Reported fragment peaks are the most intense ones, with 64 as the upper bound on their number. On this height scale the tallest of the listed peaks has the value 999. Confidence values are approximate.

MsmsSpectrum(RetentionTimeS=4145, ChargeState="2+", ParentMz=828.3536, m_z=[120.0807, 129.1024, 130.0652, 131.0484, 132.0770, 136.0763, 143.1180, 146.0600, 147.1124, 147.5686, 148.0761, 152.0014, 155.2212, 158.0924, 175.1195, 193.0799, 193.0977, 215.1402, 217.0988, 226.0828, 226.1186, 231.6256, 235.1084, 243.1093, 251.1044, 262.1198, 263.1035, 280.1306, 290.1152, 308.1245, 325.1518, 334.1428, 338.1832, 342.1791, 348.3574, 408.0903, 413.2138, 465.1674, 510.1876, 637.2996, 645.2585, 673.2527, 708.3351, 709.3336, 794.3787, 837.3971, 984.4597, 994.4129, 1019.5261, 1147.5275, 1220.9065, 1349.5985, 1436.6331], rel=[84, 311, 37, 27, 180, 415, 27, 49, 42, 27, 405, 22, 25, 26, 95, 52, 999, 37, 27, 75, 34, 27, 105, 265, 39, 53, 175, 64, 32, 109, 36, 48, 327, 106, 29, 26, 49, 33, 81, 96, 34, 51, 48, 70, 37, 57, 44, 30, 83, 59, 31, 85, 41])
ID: [Carbamidomethyl]-YSSDYFQAPSDYR
Estimated confidence: 75%
Precursor neutral mass: 1654.693 Da
Peak labels: 120.0807 (Imm-F), 136.0763 (Imm-Y), 158.0924 (y1-NH3), 175.1195 (y1), 193.0977 (a1), 280.1306 (a2), 290.1152 (b2-H2O), 308.1245 (b2), 338.1832 (y2), 510.1876 (b4), 637.2996 (y5), 645.2585 (a5), 673.2527 (b5), 708.3351 (y6)

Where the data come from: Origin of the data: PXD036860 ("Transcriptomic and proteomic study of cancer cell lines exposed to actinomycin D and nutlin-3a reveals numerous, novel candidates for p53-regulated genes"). Sampled organism(s): Homo sapiens. The study searches for new candidate p53-regulated genes using cancer cell lines exposed to p53-activating agents. For proteomics, A549 cells were left untreated or treated with actinomycin D plus nutlin-3a, and both cell lysates and conditioned serum-free medium (secretome) were analysed by label-free LC-MS/MS in triplicate. Conditions of this sample: strain: A549; time: 48 h; medium: DMEM + 10% FBS 24 h, then serum-free DMEM 24 h. Digestion was done with trypsin. MS/MS on Q Exactive, fragmentation by HCD.